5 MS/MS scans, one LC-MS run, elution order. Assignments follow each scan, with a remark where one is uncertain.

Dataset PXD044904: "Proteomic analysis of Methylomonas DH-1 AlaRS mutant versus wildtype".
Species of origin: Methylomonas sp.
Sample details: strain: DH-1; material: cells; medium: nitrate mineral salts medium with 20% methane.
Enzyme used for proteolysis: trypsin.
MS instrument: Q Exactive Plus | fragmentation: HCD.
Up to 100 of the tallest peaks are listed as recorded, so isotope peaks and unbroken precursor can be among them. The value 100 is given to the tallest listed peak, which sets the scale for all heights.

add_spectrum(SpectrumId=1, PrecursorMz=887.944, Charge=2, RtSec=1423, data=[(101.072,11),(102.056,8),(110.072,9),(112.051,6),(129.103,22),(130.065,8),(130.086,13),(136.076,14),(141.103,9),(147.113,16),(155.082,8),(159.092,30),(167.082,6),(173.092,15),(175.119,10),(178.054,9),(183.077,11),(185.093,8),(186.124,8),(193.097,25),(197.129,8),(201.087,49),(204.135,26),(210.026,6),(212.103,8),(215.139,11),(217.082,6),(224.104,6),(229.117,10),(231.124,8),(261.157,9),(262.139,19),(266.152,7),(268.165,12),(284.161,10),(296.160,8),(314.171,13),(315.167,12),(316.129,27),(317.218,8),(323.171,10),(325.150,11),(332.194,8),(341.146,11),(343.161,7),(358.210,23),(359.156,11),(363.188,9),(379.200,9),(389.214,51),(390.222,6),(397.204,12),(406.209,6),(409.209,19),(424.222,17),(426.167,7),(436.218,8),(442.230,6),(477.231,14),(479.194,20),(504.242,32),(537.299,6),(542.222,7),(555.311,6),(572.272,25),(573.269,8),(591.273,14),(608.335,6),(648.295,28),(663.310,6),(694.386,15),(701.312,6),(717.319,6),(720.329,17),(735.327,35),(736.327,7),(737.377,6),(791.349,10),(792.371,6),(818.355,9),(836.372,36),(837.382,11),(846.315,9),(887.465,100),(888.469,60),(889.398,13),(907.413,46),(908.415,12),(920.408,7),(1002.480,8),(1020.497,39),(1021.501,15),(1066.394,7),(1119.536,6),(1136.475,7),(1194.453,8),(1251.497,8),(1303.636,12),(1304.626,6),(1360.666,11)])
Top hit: EAITGPSVIATSGSD[+57.0215]GQK [outside chance, 30%]; or EAITGPSVIATSGSDGQK[+57.0215] [outside chance, 25%]
The doubt is over which residue is modified.
Labelled peaks for the first candidate:
101.072 immonium Q
102.056 a1
129.103 y1-H2O
130.086 y1-NH3
147.113 y1
173.092 a2
183.077 b2-H2O
201.087 b2
266.152 int PSV-H2O
284.161 int PSV
296.160 b3-H2O
314.171 b3
315.167 y3-NH3
332.194 y3
343.161 int TGPS
397.204 b4-H2O
504.242 y4
591.273 y5
648.295 y6
717.319 y7-H2O
735.327 y7
736.327 y7 isotope
737.377 b8-H2O
836.372 y8
837.382 y8 isotope
907.413 y9
908.415 y9 isotope
1002.480 y10-H2O
1020.497 y10
1021.501 y10 isotope
1360.666 y14

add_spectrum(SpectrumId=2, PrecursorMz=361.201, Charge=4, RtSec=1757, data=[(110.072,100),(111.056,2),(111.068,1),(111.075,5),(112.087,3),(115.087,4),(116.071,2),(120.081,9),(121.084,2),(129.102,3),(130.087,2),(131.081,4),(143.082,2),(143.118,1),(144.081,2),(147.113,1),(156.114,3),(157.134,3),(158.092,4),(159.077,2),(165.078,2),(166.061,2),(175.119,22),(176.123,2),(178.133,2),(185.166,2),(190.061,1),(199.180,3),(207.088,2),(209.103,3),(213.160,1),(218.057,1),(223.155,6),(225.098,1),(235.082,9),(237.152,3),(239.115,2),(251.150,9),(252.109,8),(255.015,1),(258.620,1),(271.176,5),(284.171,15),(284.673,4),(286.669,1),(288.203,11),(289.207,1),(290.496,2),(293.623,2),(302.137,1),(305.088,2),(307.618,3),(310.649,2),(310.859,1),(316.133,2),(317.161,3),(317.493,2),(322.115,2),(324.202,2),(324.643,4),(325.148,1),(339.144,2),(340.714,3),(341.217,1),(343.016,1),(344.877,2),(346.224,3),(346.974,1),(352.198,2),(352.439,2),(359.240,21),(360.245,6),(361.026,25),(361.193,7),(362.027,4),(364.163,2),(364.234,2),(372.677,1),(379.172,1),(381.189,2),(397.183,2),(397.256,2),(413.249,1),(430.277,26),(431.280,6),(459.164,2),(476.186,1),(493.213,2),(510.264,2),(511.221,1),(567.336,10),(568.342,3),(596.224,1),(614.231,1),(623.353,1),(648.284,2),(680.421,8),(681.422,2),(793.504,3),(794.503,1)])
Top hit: NHSATHLLHAALR selected as M+1 [secure, 99%]
Molecular formula: C62H101N23O17
Labelled peaks:
110.072 immonium H
111.075 immonium H isotope
112.087 immonium R-NH3
115.087 int AA-CO
131.081 int SA-CO
143.082 int AA
158.092 y1-NH3
159.077 int SA
175.119 y1
176.123 y1 isotope
207.088 int HS-H2O
209.103 int HA
223.155 int HL-CO
225.098 int HS
235.082 b2-NH3
239.115 int TH
251.150 int HL
252.109 b2
271.176 y2-NH3
284.171 y5^2
284.673 y5^2 isotope
288.203 y2
289.207 y2 isotope
310.859 y8^3
316.133 b6-NH3^2
322.115 b3-NH3
324.643 b6^2
325.148 b6^2 isotope
339.144 b3
340.714 y6^2
341.217 y6^2 isotope
352.198 int THL
359.240 y3
360.245 y3 isotope
364.234 int HLL
372.677 b7-NH3^2
381.189 b7^2
397.183 int HSAT
397.256 y7^2
413.249 y4-NH3
430.277 y4
431.280 y4 isotope
493.213 b5-H2O
511.221 b5
567.336 y5
568.342 y5 isotope
648.284 b6
680.421 y6
681.422 y6 isotope
793.504 y7
794.503 y7 isotope

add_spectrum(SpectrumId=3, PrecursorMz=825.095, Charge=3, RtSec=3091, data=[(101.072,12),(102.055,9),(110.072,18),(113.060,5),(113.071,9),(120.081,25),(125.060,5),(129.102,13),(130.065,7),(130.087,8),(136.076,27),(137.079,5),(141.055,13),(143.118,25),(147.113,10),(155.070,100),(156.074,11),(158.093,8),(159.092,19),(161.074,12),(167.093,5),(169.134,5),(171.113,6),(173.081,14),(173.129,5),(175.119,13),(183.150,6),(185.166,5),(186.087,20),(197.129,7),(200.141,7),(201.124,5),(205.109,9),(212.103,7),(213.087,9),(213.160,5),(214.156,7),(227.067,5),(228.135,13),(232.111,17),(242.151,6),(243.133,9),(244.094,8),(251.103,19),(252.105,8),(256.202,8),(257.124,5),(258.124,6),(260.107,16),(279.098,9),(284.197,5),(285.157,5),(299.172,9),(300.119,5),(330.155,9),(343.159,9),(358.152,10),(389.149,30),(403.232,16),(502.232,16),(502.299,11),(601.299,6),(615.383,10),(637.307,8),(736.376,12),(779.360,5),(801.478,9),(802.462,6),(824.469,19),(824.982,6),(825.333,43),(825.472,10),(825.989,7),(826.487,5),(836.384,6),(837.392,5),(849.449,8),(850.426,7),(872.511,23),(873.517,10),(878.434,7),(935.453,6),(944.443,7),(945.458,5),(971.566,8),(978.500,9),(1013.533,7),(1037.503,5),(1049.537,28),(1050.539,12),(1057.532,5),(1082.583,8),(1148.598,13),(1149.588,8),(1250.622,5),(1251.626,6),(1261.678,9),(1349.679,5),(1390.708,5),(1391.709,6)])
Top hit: LNDVQQM[+15.9949]VLEDQAVAWIVGQAK selected as M+2 [secure, 99%]
Molecular formula: C108H175N29O35S
Protein: Trigger factor (tig, A0AA91DD60)
Labelled peaks:
101.072 immonium Q
102.055 immonium E
129.102 y1-H2O
130.087 y1-NH3
147.113 y1
159.092 immonium W
200.141 a2
201.124 y2-NH3
228.135 b2
343.159 b3
403.232 y4
502.299 y5
615.383 y6
872.511 y8
873.517 y8 isotope
944.443 b8
971.566 y9
1057.532 b9

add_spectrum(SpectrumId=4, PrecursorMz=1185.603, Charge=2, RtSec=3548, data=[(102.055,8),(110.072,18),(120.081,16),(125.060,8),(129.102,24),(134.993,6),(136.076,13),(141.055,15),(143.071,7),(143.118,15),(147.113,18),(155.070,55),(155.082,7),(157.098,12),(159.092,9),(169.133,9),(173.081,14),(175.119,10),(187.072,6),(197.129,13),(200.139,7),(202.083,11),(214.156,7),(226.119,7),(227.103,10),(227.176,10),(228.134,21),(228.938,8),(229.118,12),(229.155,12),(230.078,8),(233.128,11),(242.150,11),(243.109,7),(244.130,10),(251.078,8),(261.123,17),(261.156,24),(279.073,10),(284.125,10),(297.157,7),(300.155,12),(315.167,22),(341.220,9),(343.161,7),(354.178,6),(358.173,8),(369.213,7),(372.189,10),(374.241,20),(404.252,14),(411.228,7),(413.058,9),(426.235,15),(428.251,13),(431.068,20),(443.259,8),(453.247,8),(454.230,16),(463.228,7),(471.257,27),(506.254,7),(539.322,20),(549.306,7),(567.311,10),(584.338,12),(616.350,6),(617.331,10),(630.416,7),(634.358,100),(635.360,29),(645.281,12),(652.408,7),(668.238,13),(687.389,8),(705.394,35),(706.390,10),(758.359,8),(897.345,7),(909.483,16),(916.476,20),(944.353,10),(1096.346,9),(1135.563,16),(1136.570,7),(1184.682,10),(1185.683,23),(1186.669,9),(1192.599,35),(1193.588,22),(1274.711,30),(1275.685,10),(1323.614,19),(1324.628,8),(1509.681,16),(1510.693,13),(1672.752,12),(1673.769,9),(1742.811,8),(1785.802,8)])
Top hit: GVSNLILYWMGPEGFAPYLNK selected as M+1 [secure, 99%]
Molecular formula: C113H165N25O29S
Protein: Na(+)-translocating NADH-quinone reductase subunit C (nqrC, A0A177NBD5)
Labelled peaks:
102.055 immonium E
120.081 immonium F
129.102 a2
136.076 immonium Y
147.113 y1
157.098 b2
159.092 immonium W
226.119 b3-H2O
244.130 b3
261.156 y2
284.125 int GPE
297.157 int SNL-H2O
315.167 int SNL
341.220 int NLI
358.173 b4
374.241 y3
428.251 int SNLI
443.259 a5
453.247 b5-H2O
454.230 b5-NH3
471.257 b5
567.311 b6-NH3
584.338 b6
617.331 y5-NH3
634.358 y5
635.360 y5 isotope
705.394 y6
909.483 y8
1192.599 y11

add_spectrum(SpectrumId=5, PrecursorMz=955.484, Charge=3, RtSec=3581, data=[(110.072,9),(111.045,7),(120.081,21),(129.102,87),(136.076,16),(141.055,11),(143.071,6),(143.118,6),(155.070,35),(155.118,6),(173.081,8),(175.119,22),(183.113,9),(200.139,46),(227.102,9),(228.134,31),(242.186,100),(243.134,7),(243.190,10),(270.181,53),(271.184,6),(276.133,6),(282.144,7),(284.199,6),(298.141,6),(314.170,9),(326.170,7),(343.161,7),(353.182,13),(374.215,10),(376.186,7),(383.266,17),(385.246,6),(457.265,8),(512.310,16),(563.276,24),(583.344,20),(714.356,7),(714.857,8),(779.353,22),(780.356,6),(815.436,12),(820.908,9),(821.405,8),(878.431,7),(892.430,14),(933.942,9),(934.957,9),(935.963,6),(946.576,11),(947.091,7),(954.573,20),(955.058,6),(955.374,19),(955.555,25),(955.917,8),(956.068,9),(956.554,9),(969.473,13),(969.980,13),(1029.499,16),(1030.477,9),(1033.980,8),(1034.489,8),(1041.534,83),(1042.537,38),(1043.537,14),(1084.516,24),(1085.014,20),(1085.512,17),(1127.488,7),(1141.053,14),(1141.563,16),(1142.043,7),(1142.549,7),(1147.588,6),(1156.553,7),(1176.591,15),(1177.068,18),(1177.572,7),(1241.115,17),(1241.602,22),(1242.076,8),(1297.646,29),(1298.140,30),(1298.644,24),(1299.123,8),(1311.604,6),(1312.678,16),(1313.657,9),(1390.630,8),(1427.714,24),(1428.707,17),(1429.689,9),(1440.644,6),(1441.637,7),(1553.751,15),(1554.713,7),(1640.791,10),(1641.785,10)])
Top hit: NLTDYGAFIDLGGVDGLLHITDMAWR selected as M+1 [probable, 90%]
Molecular formula: C129H195N33O39S
Labelled peaks:
110.072 immonium H
120.081 immonium F
136.076 immonium Y
175.119 y1
200.139 a2
228.134 b2
276.133 int GAF
282.144 y4^2
284.199 int GLL
343.161 int DLGG
376.186 int FID
563.276 y4
714.356 y12^2
714.857 y12^2 isotope
779.353 y6
780.356 y6 isotope
820.908 y15^2
821.405 y15^2 isotope
892.430 y7
934.957 y17^2
1029.499 y8
1312.678 y11
1427.714 y12
1428.707 y12 isotope
1640.791 y15
1641.785 y15 isotope